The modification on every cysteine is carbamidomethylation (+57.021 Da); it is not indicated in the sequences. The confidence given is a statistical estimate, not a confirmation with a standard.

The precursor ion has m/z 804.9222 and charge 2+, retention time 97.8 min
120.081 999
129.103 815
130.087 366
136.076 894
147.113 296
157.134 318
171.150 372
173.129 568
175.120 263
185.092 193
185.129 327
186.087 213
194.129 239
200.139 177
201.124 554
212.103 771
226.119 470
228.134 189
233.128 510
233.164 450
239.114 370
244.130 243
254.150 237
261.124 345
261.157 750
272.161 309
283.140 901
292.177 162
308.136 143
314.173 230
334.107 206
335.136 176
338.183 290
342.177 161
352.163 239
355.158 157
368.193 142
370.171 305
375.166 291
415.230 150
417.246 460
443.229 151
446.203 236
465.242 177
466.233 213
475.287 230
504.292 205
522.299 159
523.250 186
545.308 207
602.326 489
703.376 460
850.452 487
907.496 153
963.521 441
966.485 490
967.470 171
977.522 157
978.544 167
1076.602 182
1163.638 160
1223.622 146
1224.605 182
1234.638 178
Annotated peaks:
120.081,imm F
129.103,y1-H2O
130.087,y1-NH3
136.076,imm Y
147.113,y1
186.087,internal GGA
228.134,internal AGV
233.128,a2
244.130,y2-NH3
254.150,internal ASL-H2O
261.124,b2
261.157,y2
272.161,internal ASL
283.140,internal PNA
342.177,internal AGVN
370.171,internal PNAS
375.166,b3
417.246,y4
446.203,b4
545.308,y6
602.326,y7
703.376,y8
850.452,y9
963.521,y10
1076.602,y11
1163.638,y12
Candidate: YPNASLIFTGGAGVNK 0.99
Mods: none | Molecular formula: C73H113N19O22 | Precursor error: -0.6 ppm | Bond coverage: 12 of 15 | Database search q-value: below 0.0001 | Protein: Membrane protein (PMI0723, B4ET35) | Residues: 124-139 | Taxon: Proteus mirabilis | Observed mass: 1607.830 Da

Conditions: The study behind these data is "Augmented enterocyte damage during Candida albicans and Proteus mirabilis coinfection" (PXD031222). The study's record names Candida albicans and Proteus mirabilis HI4320. Sample conditions: strain: HI4320; medium: KBM cell culture medium; treatment: none (unconditioned medium); time: 5 h. Protease for the digest: trypsin. MS/MS acquired on Q Exactive HF.